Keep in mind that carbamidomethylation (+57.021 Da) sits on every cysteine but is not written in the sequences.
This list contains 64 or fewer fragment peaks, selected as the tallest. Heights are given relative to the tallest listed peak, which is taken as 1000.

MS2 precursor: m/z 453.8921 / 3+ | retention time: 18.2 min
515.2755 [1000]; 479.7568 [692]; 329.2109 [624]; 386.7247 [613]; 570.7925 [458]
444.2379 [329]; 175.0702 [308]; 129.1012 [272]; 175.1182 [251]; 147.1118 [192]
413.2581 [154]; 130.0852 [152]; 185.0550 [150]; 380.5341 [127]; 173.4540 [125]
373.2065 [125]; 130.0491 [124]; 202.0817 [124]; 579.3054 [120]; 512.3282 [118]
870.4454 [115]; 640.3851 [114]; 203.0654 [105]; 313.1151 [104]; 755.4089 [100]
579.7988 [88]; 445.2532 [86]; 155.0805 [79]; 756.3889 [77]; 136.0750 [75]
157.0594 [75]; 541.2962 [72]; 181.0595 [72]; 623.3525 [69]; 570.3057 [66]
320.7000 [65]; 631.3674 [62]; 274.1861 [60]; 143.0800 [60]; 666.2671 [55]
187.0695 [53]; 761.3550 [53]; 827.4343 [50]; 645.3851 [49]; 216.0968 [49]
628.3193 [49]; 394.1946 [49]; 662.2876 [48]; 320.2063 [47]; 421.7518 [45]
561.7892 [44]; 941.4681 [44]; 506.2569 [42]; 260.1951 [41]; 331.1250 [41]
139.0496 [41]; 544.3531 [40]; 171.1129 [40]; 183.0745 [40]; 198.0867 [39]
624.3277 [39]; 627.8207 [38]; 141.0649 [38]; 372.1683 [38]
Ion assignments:
175.12: y1 +R
274.19: y2 +V
329.21: y5²⁺ +QVR
386.72: y6²⁺ +D
444.24: y7²⁺ +D
479.76: y8²⁺ +A
515.28: y9²⁺ +A
579.31: y10²⁺ +Q
203.07: b2 +DS
331.13: b3 +Q
413.26: y3-NH3
512.33: y4-NH3
640.39: y5-NH3
320.70: y5-NH3²⁺
755.41: y6-NH3
870.45: y7-NH3
570.79: y10-NH3²⁺
185.06: b2-H2O
313.12: b3-H2O
175.07: a2
143.08: internal-AA
187.07: internal-AD
198.09: internal-SQ-H2O
216.10: internal-SQ
Interpretation: DSQAADDQVRVR
Chance of being right: 0.99
PTMs: none; Theoretical neutral mass: 1358.6539 Da; Precursor error: +0.5 ppm; Protein: Major outer membrane protein (HMPREF0397_1003, D5RCR8); Precursor neutral mass: 1358.654 Da

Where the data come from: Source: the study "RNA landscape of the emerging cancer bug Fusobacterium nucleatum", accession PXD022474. Source organism: Fusobacterium nucleatum subsp. nucleatum ATCC 23726. The sample: strain: ATCC 23726. The protease here was trypsin. Fragment spectra were generated by HCD and measured on Orbitrap Fusion.